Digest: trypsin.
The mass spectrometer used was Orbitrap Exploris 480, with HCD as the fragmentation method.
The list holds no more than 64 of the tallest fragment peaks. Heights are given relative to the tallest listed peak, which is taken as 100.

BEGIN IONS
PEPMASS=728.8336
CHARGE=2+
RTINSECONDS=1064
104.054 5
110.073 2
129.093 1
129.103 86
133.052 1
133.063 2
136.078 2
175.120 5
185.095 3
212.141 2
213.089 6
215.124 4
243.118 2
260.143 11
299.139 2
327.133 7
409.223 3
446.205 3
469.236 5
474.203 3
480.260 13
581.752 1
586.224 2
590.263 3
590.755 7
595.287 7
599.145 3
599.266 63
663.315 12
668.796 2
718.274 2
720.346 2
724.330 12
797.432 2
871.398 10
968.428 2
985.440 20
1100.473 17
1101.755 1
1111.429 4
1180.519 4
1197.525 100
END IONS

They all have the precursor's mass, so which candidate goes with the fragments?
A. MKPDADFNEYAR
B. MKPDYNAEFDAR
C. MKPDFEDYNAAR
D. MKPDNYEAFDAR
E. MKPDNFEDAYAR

(E)
How many b and y ions does each candidate match? 8 for A, 7 for B, 7 for C, 8 for D and 12 for E.

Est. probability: 0.99
Explained peaks: y1 (175.12), y3 (409.22), y4 (480.26), y5 (595.29), y6 (724.33), y7 (871.40), y8 (985.44), y9 (1100.47), y10 (1197.53), y10^2+ (599.27), y11^2+ (663.32), b2 (260.14), y8-NH3 (968.43), y10-H2O^2+ (590.26), y10-NH3^2+ (590.76), b2-NH3 (243.12), internal PD-CO (185.10), internal PD (213.09), internal PDN (327.13), internal PDNF (474.20), internal PDNFED (718.27), immonium M (104.05), immonium Y (136.08)